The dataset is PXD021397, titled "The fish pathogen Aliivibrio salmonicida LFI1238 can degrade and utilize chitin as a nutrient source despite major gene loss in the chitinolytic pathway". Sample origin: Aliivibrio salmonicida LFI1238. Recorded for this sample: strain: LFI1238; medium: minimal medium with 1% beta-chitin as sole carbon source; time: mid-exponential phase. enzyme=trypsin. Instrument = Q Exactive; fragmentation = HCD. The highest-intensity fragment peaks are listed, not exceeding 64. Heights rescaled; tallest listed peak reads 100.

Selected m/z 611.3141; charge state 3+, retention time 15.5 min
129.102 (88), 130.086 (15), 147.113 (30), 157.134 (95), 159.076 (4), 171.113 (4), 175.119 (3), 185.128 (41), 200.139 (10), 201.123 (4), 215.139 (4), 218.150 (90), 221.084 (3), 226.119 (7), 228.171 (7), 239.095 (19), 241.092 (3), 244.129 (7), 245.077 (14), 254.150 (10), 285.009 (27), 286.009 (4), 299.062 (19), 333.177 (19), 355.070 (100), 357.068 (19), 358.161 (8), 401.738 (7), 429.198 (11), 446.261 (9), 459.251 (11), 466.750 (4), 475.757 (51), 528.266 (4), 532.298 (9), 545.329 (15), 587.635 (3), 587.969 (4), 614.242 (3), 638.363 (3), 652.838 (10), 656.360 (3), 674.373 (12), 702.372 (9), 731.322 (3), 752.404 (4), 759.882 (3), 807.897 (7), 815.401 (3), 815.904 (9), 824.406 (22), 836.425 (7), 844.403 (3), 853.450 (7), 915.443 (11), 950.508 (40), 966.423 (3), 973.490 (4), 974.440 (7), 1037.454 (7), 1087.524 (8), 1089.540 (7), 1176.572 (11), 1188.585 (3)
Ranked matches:
1. ALEDVKSGDDKEVIDAK	99%
Modified residues: none | Chemical formula: C77H130N20O31 | Precursor mass error: -0.3 ppm | Bonds covered: 15 of 16 | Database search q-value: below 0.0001 | Taxon: Aliivibrio salmonicida | Neutral mass: 1830.920 Da | Residues the ladder does not order: G8-D9
Interpreted peaks:
a2 157.13
y2 218.15
y1-H2O 129.10
b2 185.13
y1 147.11
y15^2+ 824.41
y3 333.18
y5 545.33
y1-NH3 130.09
internal ED 245.08
y6 674.37
y8^2+ 459.25
y11 1176.57
b4 429.20
b9 915.44
y12^2+ 652.84
y2-H2O 200.14
y4 446.26
y13^2+ 702.37
internal LED 358.16
y10 1089.54
y7^2+ 401.74
internal DK 244.13
b15^2+ 807.90
internal VK 228.17
y16^3+ M+1 587.97
b5 528.27
y2-NH3 201.12
b6 656.36
y16^3+ 587.64
y15-H2O^2+ 815.40
y14^2+ 759.88